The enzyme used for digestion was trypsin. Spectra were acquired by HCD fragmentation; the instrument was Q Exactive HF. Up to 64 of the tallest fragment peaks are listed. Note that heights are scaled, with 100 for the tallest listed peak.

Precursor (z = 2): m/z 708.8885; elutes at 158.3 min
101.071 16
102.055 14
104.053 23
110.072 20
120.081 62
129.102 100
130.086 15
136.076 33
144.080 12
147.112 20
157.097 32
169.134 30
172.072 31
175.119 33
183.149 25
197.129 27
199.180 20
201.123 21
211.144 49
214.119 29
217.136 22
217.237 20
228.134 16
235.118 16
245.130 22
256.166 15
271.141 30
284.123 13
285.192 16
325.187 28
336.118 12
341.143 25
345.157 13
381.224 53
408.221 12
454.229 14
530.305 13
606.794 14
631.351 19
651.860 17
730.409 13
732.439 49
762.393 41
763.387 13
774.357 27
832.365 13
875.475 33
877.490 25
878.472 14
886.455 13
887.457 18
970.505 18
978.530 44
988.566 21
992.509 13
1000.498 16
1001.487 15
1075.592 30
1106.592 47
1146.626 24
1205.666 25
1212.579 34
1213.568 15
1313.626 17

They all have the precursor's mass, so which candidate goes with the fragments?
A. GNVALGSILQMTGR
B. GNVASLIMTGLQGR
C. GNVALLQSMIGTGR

The peptide is GNVASLIMTGLQGR (B).

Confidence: very strong
Interpreted peaks: 175.119 [y1], 530.305 [y5], 631.351 [y6], 762.393 [y7], 875.475 [y8], 988.566 [y9], 1075.592 [y10], 1146.626 [y11], 172.072 [b2], 271.141 [b3], 887.457 [b9], 101.071 [Imm-Q], 104.053 [Imm-M]
Probably mixed in: GVVGGVMIVTPNNIMFDPHK/3 at m/z 709.04, with 147.112 [y1], 157.097 [b2], 256.166 [b3], 381.224 [y3], 774.357 [y6], 1001.487 [y8], 1212.579 [y10], 1313.626 [y11]